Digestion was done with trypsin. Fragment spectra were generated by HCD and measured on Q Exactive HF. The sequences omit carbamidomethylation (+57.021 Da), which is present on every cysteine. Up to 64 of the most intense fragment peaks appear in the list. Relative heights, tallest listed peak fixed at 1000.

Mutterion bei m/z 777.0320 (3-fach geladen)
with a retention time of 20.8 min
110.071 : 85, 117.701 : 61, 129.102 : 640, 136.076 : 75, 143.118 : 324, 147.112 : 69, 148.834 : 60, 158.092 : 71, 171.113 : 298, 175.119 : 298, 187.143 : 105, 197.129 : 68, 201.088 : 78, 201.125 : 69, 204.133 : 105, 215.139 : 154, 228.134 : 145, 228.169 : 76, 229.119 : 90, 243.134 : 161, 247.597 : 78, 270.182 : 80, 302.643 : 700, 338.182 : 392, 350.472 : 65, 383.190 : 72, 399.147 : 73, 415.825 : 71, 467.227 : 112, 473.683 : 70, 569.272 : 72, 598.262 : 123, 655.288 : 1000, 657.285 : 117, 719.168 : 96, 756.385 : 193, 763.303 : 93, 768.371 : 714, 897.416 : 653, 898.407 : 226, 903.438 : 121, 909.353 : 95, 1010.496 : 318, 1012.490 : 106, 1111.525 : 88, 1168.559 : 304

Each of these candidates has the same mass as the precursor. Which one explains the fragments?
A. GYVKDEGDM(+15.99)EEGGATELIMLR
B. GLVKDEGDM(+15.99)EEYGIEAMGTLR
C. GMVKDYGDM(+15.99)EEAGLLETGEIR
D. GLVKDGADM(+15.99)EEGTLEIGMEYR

Option D.

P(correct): 0.99
Fragment ions: y1 (175.12) | y2 (338.18) | y3 (467.23) | y4 (598.26) | y5 (655.29) | y6 (768.37) | y7 (897.42) | y8 (1010.50) | y9 (1111.53) | y10 (1168.56) | b2 (171.11) | b3 (270.18) | b8 (756.39) | b9 (903.44) | y1-NH3 (158.09) | a2 (143.12) | int. TL-CO (187.14) | int. TL-H2O (197.13) | int. TL (215.14) | int. VK (228.17) | int. LE (243.13) | imm(Y) (136.08)